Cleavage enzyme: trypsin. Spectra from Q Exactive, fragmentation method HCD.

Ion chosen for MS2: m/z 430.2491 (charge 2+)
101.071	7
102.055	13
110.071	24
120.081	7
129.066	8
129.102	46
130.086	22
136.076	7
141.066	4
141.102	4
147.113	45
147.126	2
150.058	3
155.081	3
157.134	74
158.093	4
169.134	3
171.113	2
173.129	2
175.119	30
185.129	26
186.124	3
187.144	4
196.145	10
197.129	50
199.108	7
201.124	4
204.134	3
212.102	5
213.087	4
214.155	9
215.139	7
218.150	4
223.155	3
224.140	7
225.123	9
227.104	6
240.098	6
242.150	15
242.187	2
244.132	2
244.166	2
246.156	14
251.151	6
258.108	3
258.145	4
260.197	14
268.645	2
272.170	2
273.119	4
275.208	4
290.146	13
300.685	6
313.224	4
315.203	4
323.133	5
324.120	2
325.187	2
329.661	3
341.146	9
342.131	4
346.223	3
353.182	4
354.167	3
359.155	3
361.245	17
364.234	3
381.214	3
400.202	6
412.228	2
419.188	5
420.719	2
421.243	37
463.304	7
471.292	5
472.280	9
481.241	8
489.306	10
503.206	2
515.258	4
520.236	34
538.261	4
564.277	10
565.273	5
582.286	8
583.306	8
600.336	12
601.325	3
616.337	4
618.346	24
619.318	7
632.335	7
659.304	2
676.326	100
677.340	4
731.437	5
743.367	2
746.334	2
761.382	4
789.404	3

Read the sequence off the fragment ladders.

Precursor at m/z 430.2491 and 2+, hence neutral mass 858.484 Da.

Reading the y ions from the C-terminus, with water plus a proton (19.018) as the start:
y1 147.113: +128.095 = K
y2 260.197: +113.084 = L/I
y3 361.245: +101.048 = T
y4 489.306: +128.061 = Q
y5 618.346: +129.040 = E
y6 731.437: +113.091 = L/I
Beyond the last y ion, up to the whole peptide (MH+): 128.05 = Q

We match the spectrum to QLEQTLK, calculated mass 858.481 Da. Note that the steps do not separate L from I.

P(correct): 99%
Marked peaks: 147.113 [y1]; 260.197 [y2]; 361.245 [y3]; 489.306 [y4]; 618.346 [y5]; 731.437 [y6]; 242.150 [b2]; 129.102 [y1-H2O]; 130.086 [y1-NH3]; 242.187 [y2-H2O]; 471.292 [y4-H2O]; 472.280 [y4-NH3]; 600.336 [y5-H2O]; 601.325 [y5-NH3]; 224.140 [b2-H2O]; 225.123 [b2-NH3]; 353.182 [b3-H2O]; 354.167 [b3-NH3]; 481.241 [b4-H2O]; 582.286 [b5-H2O]; 101.071 [a1]; 214.155 [a2]; 421.243 [precursor-H2O++]; 341.146 [int EQT-H2O]; 359.155 [int EQT]; 102.055 [E immonium]